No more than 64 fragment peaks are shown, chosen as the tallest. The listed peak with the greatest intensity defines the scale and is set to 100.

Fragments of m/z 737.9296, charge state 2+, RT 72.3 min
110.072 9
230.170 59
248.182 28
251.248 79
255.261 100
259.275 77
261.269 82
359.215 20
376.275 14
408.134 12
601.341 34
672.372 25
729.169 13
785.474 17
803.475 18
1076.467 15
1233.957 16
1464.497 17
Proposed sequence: (tmt)-Q(deam)LEALGQEK(tmt)
Est. probability: 0.99
Modified residues: a TMT 6/10/11-plex tag on the N-terminus, deamidation on Q1 and a TMT 6/10/11-plex tag on K9; Calculated monoisotopic mass: 1473.8445 Da; Precursor mass error: +0.1 ppm; Bonds covered: 5 of 8; Order not fixed by the main ion series: L2-E3, G6-E8
Ions assigned: 230.170 is intact tag | 359.215 is b1 | 376.275 is y1 | 601.341 is b3 | 672.372 is b4 | 785.474 is b5 | 803.475 is y5

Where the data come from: This sample is of Mus musculus origin. Experimental condition: material: small intestinal organoids. The peptides result from digestion with trypsin. Note that the instrument was Orbitrap Exploris 480.